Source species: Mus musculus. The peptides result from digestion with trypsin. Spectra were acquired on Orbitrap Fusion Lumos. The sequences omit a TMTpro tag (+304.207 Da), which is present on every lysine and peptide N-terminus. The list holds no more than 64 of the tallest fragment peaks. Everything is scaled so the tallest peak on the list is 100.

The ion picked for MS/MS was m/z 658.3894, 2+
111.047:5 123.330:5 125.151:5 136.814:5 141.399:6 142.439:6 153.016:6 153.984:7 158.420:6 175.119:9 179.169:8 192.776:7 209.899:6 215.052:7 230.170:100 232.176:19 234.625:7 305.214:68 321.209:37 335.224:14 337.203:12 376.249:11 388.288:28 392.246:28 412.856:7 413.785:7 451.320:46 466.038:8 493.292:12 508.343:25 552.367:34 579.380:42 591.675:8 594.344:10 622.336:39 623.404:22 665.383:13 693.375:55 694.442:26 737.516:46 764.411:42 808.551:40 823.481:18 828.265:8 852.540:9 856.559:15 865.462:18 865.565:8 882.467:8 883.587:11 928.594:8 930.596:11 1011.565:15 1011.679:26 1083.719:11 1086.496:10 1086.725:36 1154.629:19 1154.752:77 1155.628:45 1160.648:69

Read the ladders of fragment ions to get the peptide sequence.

For precursor m/z 658.3894 and charge 2+: neutral mass 1314.764 Da.

y series read C-terminus first; origin at water plus a proton (19.018):
y1 451.320: +432.302 = K(+304.21)
y2 552.367: +101.047 = T
y3 623.404: +71.037 = A
y4 694.442: +71.038 = A
y5 823.481: +129.039 = E
From the last y ion up to MH+: 492.29 = a gap (could be S + T, after taking off the terminal +304.21, in either order)

b ions read from the N-terminal end; the starting point is a proton (1.007):
b1 392.246: +391.239 = S with the terminal +304.21
b2 493.292: +101.046 = T
b3 622.336: +129.044 = E
b4 693.375: +71.039 = A
b5 764.411: +71.036 = A
b6 865.462: +101.051 = T
(MH+ - H2O) less the final b ion: 432.30 = K(+304.21)

With a calculated mass of 1314.764 Da, STEAATK is the matched peptide.

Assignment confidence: near certain
Marked peaks: 305.214: whole tag, 392.246: b1, 451.320: y1, 493.292: b2, 552.367: y2, 594.344: a3, 622.336: b3, 623.404: y3, 665.383: a4, 693.375: b4, 694.442: y4, 764.411: b5, 823.481: y5, 865.462: b6